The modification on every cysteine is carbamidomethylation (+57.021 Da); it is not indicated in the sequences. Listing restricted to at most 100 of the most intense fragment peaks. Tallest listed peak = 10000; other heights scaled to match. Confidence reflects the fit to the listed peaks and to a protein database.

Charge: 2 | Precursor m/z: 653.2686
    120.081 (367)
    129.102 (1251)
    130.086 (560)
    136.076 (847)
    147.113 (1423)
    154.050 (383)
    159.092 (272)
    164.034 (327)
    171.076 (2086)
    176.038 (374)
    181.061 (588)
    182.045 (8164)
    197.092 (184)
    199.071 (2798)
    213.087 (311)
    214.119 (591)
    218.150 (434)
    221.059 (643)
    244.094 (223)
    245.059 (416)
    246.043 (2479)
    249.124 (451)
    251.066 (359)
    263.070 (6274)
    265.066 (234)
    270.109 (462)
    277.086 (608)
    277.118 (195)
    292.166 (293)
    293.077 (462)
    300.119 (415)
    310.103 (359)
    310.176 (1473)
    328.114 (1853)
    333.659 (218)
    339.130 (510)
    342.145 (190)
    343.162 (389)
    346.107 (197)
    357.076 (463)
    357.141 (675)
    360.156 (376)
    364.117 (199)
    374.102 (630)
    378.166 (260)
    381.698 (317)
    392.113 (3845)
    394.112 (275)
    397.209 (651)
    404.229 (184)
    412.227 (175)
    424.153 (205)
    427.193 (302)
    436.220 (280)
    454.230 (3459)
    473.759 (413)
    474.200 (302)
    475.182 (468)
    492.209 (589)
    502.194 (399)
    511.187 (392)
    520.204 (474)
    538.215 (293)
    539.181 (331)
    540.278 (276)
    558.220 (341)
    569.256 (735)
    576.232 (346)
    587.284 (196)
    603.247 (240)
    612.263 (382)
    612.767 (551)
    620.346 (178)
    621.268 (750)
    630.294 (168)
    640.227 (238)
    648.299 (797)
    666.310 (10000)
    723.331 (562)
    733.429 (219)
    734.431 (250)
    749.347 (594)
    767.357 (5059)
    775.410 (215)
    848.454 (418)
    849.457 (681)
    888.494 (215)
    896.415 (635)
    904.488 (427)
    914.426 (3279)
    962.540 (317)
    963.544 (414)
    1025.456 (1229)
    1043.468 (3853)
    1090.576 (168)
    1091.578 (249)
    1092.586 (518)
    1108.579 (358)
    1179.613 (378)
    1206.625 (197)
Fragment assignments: y1 +K at 147.113, y2 +Y at 310.176, y3 +S at 397.209, y4 +G at 454.230, y5 +D at 569.256, y6 +P at 666.310, y6²⁺ at 333.659, y7 +T at 767.357, y8 +F at 914.426, y9 +E at 1043.468, b2 +DM[Oxidation] at 263.070, b3 +E at 392.113, b4 +F at 539.181, b5 +T at 640.227, y1-H2O at 129.102, y1-NH3 at 130.086, y2-H2O at 292.166, y4-H2O at 436.220, y6-H2O at 648.299, y7-H2O at 749.347, y8-H2O at 896.415, y9-H2O at 1025.456, b2-CH4SO at 199.071, b2-H2O at 245.059, b3-CH4SO at 328.114, b3-H2O at 374.102, b4-CH4SO at 475.182, b5-CH4SO at 576.232, a3 at 364.117, a4 at 511.187, parent-CH4SO²⁺ at 621.268, internal PD at 213.087, internal FT at 249.124, internal PDG at 270.109, internal M[Oxidation]E at 277.086, internal EF at 277.118, internal PDGS at 357.141, internal EFT-H2O at 360.156, internal EFT at 378.166, internal M[Oxidation]EF at 424.153, internal PDGSY at 520.204, immonium F at 120.081, immonium Y at 136.076
Likeliest peptide: DM[Oxidation]EFTPDGSYK (0.99)
Precursor error: -0.3 ppm
Intensity explained: 65%
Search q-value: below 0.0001
Order not fixed by the main ion series: D1-M2

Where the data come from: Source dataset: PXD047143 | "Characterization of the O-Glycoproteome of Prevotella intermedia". Species: Prevotella intermedia ATCC 25611 = DSM 20706. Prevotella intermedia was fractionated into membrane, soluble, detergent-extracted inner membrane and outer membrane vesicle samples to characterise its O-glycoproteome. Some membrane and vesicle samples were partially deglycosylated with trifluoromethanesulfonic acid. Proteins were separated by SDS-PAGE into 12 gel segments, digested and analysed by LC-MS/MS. Sample details: strain: ATCC 25611. Digestion: trypsin. The instrument was Orbitrap Fusion Lumos.